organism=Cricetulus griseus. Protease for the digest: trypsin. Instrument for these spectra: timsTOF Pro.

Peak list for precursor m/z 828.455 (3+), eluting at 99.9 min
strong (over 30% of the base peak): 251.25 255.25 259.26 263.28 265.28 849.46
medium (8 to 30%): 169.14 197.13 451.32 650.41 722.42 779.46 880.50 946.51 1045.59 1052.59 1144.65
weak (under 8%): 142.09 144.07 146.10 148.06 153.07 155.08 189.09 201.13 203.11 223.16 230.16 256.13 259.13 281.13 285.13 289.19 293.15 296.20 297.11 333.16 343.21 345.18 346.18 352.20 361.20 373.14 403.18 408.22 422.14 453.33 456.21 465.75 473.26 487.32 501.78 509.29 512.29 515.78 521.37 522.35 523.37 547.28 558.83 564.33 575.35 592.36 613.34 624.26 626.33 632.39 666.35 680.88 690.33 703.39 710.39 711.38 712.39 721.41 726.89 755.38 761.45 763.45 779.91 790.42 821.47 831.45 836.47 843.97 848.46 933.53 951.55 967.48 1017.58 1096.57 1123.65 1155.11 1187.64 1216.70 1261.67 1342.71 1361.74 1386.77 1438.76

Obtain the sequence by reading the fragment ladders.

The 3+ precursor ion, m/z 828.455, has neutral mass 2482.343 Da.

y series, reading in from the C-terminus, initial value water plus a proton (19.018):
y1 451.32: +432.30 = K(+304.21)
y2 522.35: +71.03 = A
y3 650.41: +128.06 = Q
y4 779.46: +129.05 = E
y5 880.50: +101.04 = T
y6 951.55: +71.05 = A
y7 1052.59: +101.04 = T
y8 1123.65: +71.06 = A
End of the y ladder to MH+: 1359.70 = a gap, not read here

b series, reading in from the N-terminus, initial value a proton (1.007):
b 592.36: +591.35 = a gap, perhaps M + R, or T + W, after taking off the terminal +304.21
b 721.41: +129.05 = E
b 849.46: +128.05 = Q
b 946.51: +97.05 = P
b 1045.59: +99.08 = V
b 1144.65: +99.06 = V

Joining the ladders at b 1144.65 and y 1123.65: 216.06 = a gap, perhaps D + T, or E + S

From these steps alone: <gap 591.35>EQPVV<gap 216.06>ATATEQAK(tmtpro).

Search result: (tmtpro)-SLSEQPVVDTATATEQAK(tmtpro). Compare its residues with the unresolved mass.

591.35: (tmtpro)-SLS, 591.355 by calculation
216.06: DT, 216.075 by calculation
Peptide mass: 2482.341 Da (calculated).

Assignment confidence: confident, 99%
Peak identities:
| m/z | ion |
|---|---|
| 451.32 | y1 |
| 522.35 | y2 |
| 650.41 | y3 |
| 779.46 | y4 |
| 880.50 | y5 |
| 951.55 | y6 |
| 1052.59 | y7 |
| 1123.65 | y8 |
| 1438.76 | y11 |
| 592.36 | b3 |
| 721.41 | b4 |
| 849.46 | b5 |
| 946.51 | b6 |
| 1045.59 | b7 |
| 1144.65 | b8 |
| 761.45 | y4-18 |
| 933.53 | y6-18 |
| 711.38 | y11-17^2+ |
| 487.32 | b2-18 |
| 703.39 | b4-18 |
| 831.45 | b5-18 |
| 1342.71 | b10-18 |
| 821.47 | a5 |
| 403.18 | internal TATE |